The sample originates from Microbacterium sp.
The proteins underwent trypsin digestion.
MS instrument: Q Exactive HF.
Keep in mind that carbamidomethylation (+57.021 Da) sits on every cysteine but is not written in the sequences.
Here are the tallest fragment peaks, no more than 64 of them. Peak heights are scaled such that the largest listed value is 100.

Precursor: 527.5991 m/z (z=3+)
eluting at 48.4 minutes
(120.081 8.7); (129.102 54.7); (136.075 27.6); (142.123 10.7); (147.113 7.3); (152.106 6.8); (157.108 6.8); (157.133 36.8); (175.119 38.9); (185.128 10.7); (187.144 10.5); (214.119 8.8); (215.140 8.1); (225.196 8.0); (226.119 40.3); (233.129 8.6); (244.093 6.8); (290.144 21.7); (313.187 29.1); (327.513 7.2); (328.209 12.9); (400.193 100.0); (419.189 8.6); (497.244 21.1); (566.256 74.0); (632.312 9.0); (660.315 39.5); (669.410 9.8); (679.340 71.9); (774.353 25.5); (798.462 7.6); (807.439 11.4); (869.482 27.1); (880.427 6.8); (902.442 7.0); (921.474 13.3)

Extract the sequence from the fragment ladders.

The 3+ precursor at m/z 527.5991 corresponds to a neutral mass of 1579.775 Da.

y-ion series, C-terminus onward, starting at 19.018 (water plus a proton):
y1 175.119: +156.101 = R
y2 290.144: +115.025 = D
y3 419.189: +129.045 = E
y4 566.256: +147.067 = F
y5 679.340: +113.084 = L/I
y6 807.439: +128.099 = K
y7 921.474: +114.035 = N
The whole peptide (MH+) lies 659.31 above the last y ion, matching a stretch that the mass alone does not identify

Take a proton (1.007) as the start and read the b series from the N-terminus:
b ion 400.193: +399.186 = a stretch that the mass alone does not identify
b ion 497.244: +97.051 = P
b ion 660.315: +163.071 = Y
b ion 774.353: +114.038 = N
b ion 902.442: +128.089 = K

These singly charged ions give only part of the sequence: (399.186 Da)PYNKLFEDR. L is written for L/I.

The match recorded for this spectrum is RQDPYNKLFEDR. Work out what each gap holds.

The gap of 399.186 is RQD, calculated 399.187.
Whole peptide: calculated 1579.774 Da, measured 1579.775.

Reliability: near certain, 99%
Ions assigned:
ion	m/z
b3	400.19
y4	566.26
y5	679.34
b5	660.32
y1	175.12
immonium Y	136.08
b6	774.35
y2	290.14
b4	497.24
y7	921.47
y6	807.44
a5	632.31
immonium F	120.08
y3	419.19
b7	902.44
y1-H2O	157.11
internal-QD	244.09